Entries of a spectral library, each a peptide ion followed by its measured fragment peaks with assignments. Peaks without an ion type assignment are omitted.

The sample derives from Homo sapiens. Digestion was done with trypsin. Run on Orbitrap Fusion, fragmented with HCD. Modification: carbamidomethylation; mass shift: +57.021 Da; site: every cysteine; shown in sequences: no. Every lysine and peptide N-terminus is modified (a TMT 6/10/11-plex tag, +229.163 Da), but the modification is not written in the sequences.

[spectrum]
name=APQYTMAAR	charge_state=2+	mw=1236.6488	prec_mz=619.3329
104.0529; 59 [imm(M)] / 112.0869; 23 [imm(R-17)] / 136.0755; 32 [imm(Y)] / 158.0923; 67 [y1-17] /
175.1189; 311 [y1] / 226.1187; 69 [internal-PQ] / 229.1295; 58 [y2-17] / 230.1701; 515 [tag ion] /
246.1559; 17 [y2] / 273.2123; 362 [a1] / 300.1664; 46 [y3-17] / 301.2071; 639 [b1] /
317.1924; 29 [y3] / 389.1824; 31 [internal-PQY] / 431.2062; 24 [y4-17] / 448.2329; 26 [y4] /
460.7192; 17 [y8-17(2+)] / 469.2318; 43 [y8(2+)] / 490.2277; 19 [internal-PQYT] / 498.3233; 13 [a3] /
526.3195; 100 [b3] / 549.2809; 54 [y5] / 610.3260; 52 [prec-18(2+)] / 610.8223; 99 [prec-17(2+)] /
621.2678; 18 [internal-PQYTM] / 661.3876; 27 [a4] / 689.3827; 112 [b4] / 692.3046; 23 [internal-PQYTMA] /
712.3460; 109 [y6] / 772.4199; 64 [b5-18] / 790.4307; 183 [b5] / 823.3770; 15 [y7-17] /
840.4039; 57 [y7] / 919.4442; 21 [y8-18] / 920.4310; 54 [y8-17] / 921.4742; 102 [b6] /
937.4567; 999 [y8] / 964.5073; 16 [a7] / 992.5088; 127 [b7] / 1035.5515; 22 [a8] /
1063.5391; 114 [b8]
How sure: 0.99

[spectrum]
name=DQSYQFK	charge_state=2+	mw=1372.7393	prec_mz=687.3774
136.0756; 105 [imm(Y)] / 230.1701; 999 [tag ion] / 317.2022; 57 [a1] / 345.1969; 502 [b1] /
376.2753; 544 [y1] / 445.2595; 184 [a2] / 473.2550; 201 [b2] / 523.3450; 334 [y2] /
532.2957; 97 [a3] / 560.2867; 229 [b3] / 634.3764; 57 [y3-17] / 651.4023; 219 [y3] /
678.3738; 356 [prec-18(2+)] / 678.8671; 506 [prec-17(2+)] / 695.3531; 103 [a4] / 705.3394; 52 [b4-18] /
723.3511; 234 [b4] / 814.4665; 256 [y4] / 823.4141; 110 [a5] / 851.4097; 487 [b5] /
901.4992; 320 [y5] / 970.4818; 70 [a6] / 998.4766; 271 [b6] / 1011.5467; 53 [y6-18] /
1012.5321; 104 [y6-17] / 1029.5555; 378 [y6]
How sure: 0.99

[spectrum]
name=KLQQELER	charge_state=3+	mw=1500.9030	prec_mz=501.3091
102.0550; 84 [imm(E)] / 112.0871; 90 [imm(R-17)] / 158.0924; 176 [y1-17] / 175.1190; 982 [y1] /
230.1703; 522 [tag ion] / 287.1348; 62 [y2-17] / 294.2177; 179 [b1(2+)] / 304.1618; 41 [y2] /
350.7593; 138 [b2(2+)] / 414.7887; 303 [b3(2+)] / 417.2456; 222 [y3] / 478.8186; 278 [b4(2+)] /
495.3062; 121 [prec-18(3+)] / 495.6357; 304 [prec-17(3+)] / 534.8302; 45 [b5-17(2+)] / 543.3401; 999 [b5(2+)] /
546.2928; 73 [y4] / 587.4301; 56 [b1] / 591.3669; 94 [b6-17(2+)] / 599.8828; 502 [b6(2+)] /
664.4039; 715 [b7(2+)] / 674.3477; 120 [y5] / 785.3763; 79 [y6-17] / 802.4072; 120 [y6] /
915.4893; 166 [y7]
How sure: 0.99

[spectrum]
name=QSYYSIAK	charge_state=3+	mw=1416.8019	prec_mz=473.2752
136.0757; 499 [imm(Y)] / 173.1285; 98 [internal-SI-28] / 201.1235; 24 [internal-SI] / 223.1076; 16 [internal-SY-28] /
230.1702; 95 [tag ion] / 233.0920; 32 [internal-SY-18] / 251.1026; 19 [internal-SY] / 330.2334; 15 [a1] /
358.2288; 89 [b1] / 376.2756; 380 [y1] / 417.2661; 18 [a2] / 427.2502; 47 [b2-18] /
445.2609; 298 [b2] / 447.3127; 999 [y2] / 560.3969; 168 [y3] / 580.3295; 131 [a3] /
590.3141; 55 [b3-18] / 608.3246; 516 [b3] / 629.4177; 15 [y4-18] / 647.4295; 210 [y4] /
743.3940; 57 [a4] / 771.3883; 263 [b4] / 810.4932; 26 [y5] / 830.4252; 51 [a5] /
840.4097; 292 [b5-18] / 858.4204; 279 [b5]
How sure: 0.99